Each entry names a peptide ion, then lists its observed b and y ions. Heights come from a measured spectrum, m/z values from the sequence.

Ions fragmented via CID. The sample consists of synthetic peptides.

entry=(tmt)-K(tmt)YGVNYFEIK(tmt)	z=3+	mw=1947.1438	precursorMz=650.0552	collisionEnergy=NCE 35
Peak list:
294.218:4 b1(2+)
375.749:9 b2(2+)
376.276:51 y1
404.260:14 b3(2+)
453.794:20 b4(2+)
464.771:1 y5(2+)
489.360:55 y2
510.816:100 b5(2+)
571.326:7 y7(2+)
587.428:7 b1
592.347:95 b6(2+)
599.837:22 y8(2+)
618.402:78 y3
665.882:38 b7(2+)
681.369:4 y9(2+)
730.403:57 b8(2+)
750.491:2 b2
765.471:42 y4
786.945:10 b9(2+)
807.513:5 b3
906.581:6 b4
928.534:18 y5
1020.624:8 b5
1042.577:10 y6
1141.646:19 y7
1183.688:2 b6
1198.667:2 y8
1330.756:1 b7
1361.730:3 y9
1459.799:2 b8
//

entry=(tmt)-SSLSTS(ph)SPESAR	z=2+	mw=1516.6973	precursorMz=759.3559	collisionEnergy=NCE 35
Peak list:
246.156:1 y2
317.202:7 b1
333.188:18 y3
404.234:8 b2
457.684:2 y8(2+)
462.231:3 y4
517.318:17 b3
557.742:2 y10(2+)
559.283:43 y5
601.258:4 y11(2+)
604.350:16 b4
646.315:100 y6
705.398:17 b5
813.314:6 y7
872.396:2 b6
914.362:3 y8
959.428:4 b7
1001.394:8 y9
1056.481:3 b8
1114.478:2 y10
1185.524:9 b9
1201.510:4 y11
1343.593:4 b11
//

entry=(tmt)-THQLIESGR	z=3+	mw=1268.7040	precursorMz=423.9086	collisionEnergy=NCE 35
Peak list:
232.140:2 y2
234.642:5 b2(2+)
281.153:2 y5(2+)
298.671:100 b3(2+)
319.172:15 y3
331.218:2 b1
337.695:1 y6(2+)
355.213:77 b4(2+)
401.725:6 y7(2+)
411.755:12 b5(2+)
448.215:42 y4
468.277:43 b2
470.254:2 y8(2+)
476.277:9 b6(2+)
519.793:1 b7(2+)
561.299:56 y5
596.335:7 b3
674.383:20 y6
709.419:3 b4
802.442:1 y7
//

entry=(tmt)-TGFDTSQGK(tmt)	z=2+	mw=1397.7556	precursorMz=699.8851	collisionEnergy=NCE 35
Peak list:
331.218:19 b1
376.276:14 y1
388.239:14 b2
432.735:3 y6(2+)
433.297:100 y2
506.269:5 y7(2+)
535.308:25 b3
561.356:4 y3
648.388:3 y4
650.335:25 b4
749.435:6 y5
751.382:11 b5
838.414:5 b6
864.462:40 y6
966.473:66 b7
1011.531:13 y7
1023.494:12 b8
1068.552:42 y8
//

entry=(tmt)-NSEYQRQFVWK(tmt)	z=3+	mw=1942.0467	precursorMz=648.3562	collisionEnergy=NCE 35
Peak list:
331.215:4 y3(2+)
344.213:17 b1
376.276:58 y1
431.245:12 b2
504.259:58 b6(2+)
546.829:21 y6(2+)
560.288:54 b3
562.355:100 y2
568.288:17 b7(2+)
610.859:8 y7(2+)
641.823:29 b8(2+)
661.423:25 y3
691.357:33 b9(2+)
692.390:100 y8(2+)
723.351:25 b4
756.912:8 y9(2+)
784.396:29 b10(2+)
800.428:54 y10(2+)
808.492:29 y4
851.410:29 b5
936.550:21 y5
1007.511:4 b6
//

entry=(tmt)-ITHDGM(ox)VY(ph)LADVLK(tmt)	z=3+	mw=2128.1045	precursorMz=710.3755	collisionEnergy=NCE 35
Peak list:
343.254:5 b1
348.698:1 b4(2+)
352.231:2 y4(2+)
376.276:39 y1
377.208:14 b5(2+)
444.302:2 b2
450.726:9 b6(2+)
489.360:55 y2
500.260:12 b7(2+)
581.361:5 b3
588.428:17 y3
615.341:4 y8(2+)
621.775:58 b8(2+)
678.317:71 b9(2+)
688.859:18 y9(2+)
696.388:23 b4
703.455:17 y4
713.836:3 b10(2+)
753.409:3 b5
771.349:100 b11(2+)
774.492:21 y5
820.883:50 b12(2+)
843.412:1 y12(2+)
877.425:16 b13(2+)
887.576:10 y6
893.936:10 y13(2+)
900.445:3 b6
999.513:1 b7
1130.606:5 y7
1229.674:1 y8
//

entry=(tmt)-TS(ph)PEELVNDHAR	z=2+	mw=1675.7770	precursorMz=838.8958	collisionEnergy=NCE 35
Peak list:
331.218:6 b1
356.180:4 y6(2+)
383.215:48 y3
498.242:27 y4
590.291:2 y10(2+)
595.269:2 b3
612.285:10 y5
711.353:13 y6
716.321:3 b10(2+)
724.312:11 b4
751.840:3 b11(2+)
824.437:16 y7
853.354:7 b5
953.480:9 y8
966.438:7 b6
1065.507:9 b7
1082.522:2 y9
1179.550:100 b8
1294.577:29 b9
1502.673:4 b11
//

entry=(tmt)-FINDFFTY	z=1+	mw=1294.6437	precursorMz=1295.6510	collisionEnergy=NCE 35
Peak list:
377.239:5 b1
490.323:10 b2
604.366:10 b3
719.393:100 b4
866.461:52 b5
1013.529:70 b6
1114.577:44 b7
//